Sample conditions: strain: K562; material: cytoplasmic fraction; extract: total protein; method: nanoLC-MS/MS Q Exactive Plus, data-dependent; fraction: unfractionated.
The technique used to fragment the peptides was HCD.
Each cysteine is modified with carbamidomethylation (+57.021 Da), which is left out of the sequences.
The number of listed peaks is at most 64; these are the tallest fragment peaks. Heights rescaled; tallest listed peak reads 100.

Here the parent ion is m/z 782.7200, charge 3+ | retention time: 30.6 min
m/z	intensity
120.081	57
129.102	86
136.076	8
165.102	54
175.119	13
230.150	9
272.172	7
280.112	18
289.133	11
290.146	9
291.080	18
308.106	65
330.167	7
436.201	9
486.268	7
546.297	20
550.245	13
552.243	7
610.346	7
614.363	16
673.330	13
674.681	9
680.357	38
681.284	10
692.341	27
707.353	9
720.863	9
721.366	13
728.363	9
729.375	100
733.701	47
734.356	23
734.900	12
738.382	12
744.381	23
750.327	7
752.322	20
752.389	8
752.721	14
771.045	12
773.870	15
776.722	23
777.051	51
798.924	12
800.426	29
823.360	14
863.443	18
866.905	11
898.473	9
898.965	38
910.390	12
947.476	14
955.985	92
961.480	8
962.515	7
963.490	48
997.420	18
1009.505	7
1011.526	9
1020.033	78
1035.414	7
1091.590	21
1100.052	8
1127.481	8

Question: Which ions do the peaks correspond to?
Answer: 330.17 y3 +PVD | 486.27 y4 +R | 614.36 y5 +K | 800.43 y7 +GE | 963.49 y8 +Y | 1091.59 y9 +K | 546.30 y9^2 | 610.35 y10^2 +K | 798.92 y13^2 +EFT | 863.44 y14^2 +E | 898.97 y15^2 +A | 955.99 y16^2 +N | 1020.03 y17^2 +K | 680.36 y17^3 | 1100.05 y18^2 +C | 733.70 y18^3 | 308.11 b2 +FC | 436.20 b3 +K | 550.25 b4 +N | 750.33 b6 +AE | 1127.48 b9 +EFT | 692.34 b11^2 +KK | 773.87 b12^2 +Y | 866.91 b14^2 +GE | 947.48 y16-NH3^2 | 1011.53 y17-NH3^2 | 280.11 a2 | 776.72 prec-H2O^3 | 777.05 prec-NH3^3 | 230.15 int. TK | 289.13 int. CK | 120.08 imm F | 136.08 imm Y

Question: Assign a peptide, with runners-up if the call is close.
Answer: FCKNAEEFTKKYGEKRPVD - 90%